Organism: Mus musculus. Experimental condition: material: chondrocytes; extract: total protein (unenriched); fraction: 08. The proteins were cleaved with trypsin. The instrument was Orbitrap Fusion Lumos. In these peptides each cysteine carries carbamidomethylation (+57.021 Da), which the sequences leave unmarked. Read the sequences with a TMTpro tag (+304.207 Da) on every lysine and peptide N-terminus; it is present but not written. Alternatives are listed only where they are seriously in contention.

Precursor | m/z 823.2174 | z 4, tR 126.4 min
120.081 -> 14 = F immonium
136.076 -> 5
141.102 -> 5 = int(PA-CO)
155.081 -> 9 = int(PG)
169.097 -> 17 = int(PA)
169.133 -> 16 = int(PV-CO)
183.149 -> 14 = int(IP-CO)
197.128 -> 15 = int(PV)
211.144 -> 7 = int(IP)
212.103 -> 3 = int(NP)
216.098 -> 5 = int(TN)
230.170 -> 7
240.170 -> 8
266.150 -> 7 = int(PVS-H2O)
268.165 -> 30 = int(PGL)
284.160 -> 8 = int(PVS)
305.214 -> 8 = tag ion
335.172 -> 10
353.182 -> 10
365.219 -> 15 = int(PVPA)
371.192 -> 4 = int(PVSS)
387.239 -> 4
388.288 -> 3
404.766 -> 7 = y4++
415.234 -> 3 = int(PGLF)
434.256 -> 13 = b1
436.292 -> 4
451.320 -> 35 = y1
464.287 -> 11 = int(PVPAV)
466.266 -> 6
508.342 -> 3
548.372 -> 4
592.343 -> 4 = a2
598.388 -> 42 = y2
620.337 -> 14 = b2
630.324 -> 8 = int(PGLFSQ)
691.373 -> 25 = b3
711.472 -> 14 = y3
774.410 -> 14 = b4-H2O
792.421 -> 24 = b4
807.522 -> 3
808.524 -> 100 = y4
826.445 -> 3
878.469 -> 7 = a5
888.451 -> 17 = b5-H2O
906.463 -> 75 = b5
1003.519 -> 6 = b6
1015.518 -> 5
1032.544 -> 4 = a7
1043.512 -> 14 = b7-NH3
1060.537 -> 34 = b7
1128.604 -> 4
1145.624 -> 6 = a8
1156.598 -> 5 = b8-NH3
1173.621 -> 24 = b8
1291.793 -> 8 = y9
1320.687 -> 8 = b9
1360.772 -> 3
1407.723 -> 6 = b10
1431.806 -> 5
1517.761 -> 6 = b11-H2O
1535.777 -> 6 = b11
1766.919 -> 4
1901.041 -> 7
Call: EWATNPGLFSQPVPAVPVSSIPLFK, probability 99%
Modifications: only the fixed ones
Elemental formula: C144[13C]14H243N31[15N]4O40
Error: -0.1 ppm
Matched intensity: 88%
Backbone bonds with an ion: 16 of 24
Observed mass: 3288.840 Da
Order taken from the database: P12-V16, P17-I21